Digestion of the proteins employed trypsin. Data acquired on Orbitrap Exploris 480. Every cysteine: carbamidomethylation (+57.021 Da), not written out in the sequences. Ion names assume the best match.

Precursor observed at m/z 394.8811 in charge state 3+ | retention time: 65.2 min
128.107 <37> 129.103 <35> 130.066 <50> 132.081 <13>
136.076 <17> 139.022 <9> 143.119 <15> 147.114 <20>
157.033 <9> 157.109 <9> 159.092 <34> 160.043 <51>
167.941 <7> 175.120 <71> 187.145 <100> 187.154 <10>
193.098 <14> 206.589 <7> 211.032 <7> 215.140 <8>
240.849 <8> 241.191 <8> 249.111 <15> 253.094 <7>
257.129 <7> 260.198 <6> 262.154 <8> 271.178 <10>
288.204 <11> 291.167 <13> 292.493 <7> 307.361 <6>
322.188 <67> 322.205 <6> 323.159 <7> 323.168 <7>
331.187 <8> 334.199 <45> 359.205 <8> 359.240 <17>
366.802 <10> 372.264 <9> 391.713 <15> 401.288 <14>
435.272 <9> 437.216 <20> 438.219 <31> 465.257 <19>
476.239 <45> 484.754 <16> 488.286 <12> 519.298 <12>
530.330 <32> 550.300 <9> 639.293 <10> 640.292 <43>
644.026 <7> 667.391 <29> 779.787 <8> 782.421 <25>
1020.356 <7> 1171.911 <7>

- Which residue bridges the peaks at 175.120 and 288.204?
  The observed gap, 113.084, agrees with the residue mass of leucine or isoleucine (L/I), 113.084.

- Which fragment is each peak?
  157.109: y1-H2O | 159.092: immonium W | 175.120: y1 | 187.145: a2 | 215.140: b2 | 271.178: y2-NH3 | 288.204: y2 | 334.199: y5++ | 391.713: y6++ | 401.288: y3 | 476.239: y7-NH3++ | 484.754: y7++ | 530.330: y4 | 667.391: y5 | 782.421: y6

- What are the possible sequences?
  TLWDHELIR
Est. probability: 99%

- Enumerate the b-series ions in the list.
  b2.

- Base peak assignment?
  The ion a2 gives the peak at m/z 187.145; it corresponds to the first 2 residues (TL), charge 1+, minus CO.

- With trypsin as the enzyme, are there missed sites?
  The peptide contains none.